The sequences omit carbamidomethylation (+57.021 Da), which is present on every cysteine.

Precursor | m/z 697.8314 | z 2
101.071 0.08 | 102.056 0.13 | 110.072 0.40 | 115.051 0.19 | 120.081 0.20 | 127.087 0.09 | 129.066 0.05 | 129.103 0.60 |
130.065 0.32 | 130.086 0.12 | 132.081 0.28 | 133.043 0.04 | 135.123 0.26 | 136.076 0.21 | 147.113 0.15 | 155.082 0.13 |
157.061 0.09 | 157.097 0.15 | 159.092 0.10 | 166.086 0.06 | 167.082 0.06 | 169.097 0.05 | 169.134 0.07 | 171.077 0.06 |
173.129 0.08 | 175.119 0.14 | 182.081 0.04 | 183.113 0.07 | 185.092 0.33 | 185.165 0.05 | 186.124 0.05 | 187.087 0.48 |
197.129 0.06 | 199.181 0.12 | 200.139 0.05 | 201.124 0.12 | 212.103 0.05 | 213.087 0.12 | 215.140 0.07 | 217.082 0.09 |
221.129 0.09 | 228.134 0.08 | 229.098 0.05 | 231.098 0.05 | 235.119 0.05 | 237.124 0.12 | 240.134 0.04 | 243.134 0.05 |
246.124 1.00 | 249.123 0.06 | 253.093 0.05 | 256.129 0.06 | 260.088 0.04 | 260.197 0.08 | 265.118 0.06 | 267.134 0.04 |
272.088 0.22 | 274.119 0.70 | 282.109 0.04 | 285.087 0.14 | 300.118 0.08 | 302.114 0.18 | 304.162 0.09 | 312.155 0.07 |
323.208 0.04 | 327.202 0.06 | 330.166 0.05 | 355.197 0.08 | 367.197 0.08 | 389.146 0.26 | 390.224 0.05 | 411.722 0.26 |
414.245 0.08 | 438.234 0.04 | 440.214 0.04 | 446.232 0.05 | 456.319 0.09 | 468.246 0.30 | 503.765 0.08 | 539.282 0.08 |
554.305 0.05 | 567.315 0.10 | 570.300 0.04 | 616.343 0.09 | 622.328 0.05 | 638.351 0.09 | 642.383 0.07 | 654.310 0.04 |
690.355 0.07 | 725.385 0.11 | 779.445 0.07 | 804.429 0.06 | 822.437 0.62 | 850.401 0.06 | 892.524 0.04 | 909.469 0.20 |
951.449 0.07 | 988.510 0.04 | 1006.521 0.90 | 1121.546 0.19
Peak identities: 246.12 -> a2+, 1006.52 -> y10+, 274.12 -> b2+, 822.44 -> y8+, 129.10 -> y1-H2O+, 185.09 -> int PS, 468.25 -> y4+, 389.15 -> b3+, 411.72 -> y8++, 136.08 -> Y immonium, 909.47 -> y9+, 1121.55 -> y11+, 302.11 -> int WD, 147.11 -> y1+, 157.10 -> int PS-CO, 201.12 -> int VT, 130.09 -> y1-NH3+, 213.09 -> int DP, 725.39 -> y7+, 567.32 -> y5+, 159.09 -> W immonium, 638.35 -> y6+, 300.12 -> int DPS, 539.28 -> int PSPSAV, 503.77 -> y10++, 367.20 -> y3+, 355.20 -> int PSAV, 173.13 -> int VT-CO, 183.11 -> int VT-H2O, 167.08 -> int PS-H2O, 804.43 -> y8-H2O+, 256.13 -> int PSA, 446.23 -> y9-H2O++, 988.51 -> y10-H2O+, 282.11 -> int DPS-H2O, 440.21 -> int PSPSA
Possible identities: {"SWDPSPSAVTGYK": 0.99}
Modifications: none; Monoisotopic mass: 1393.6514 Da; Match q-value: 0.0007; Neutral mass: 1393.648 Da; Peptide ends: one end was not made by the enzyme; Order taken from the database: S1-W2, G11-Y12

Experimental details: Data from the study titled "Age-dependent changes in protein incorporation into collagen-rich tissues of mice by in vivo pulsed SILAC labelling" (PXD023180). The origin of the sample is Mus musculus. Recorded for this sample: treatment: pulsed SILAC heavy lysine diet. Protein cleavage by trypsin. Fragmented by HCD.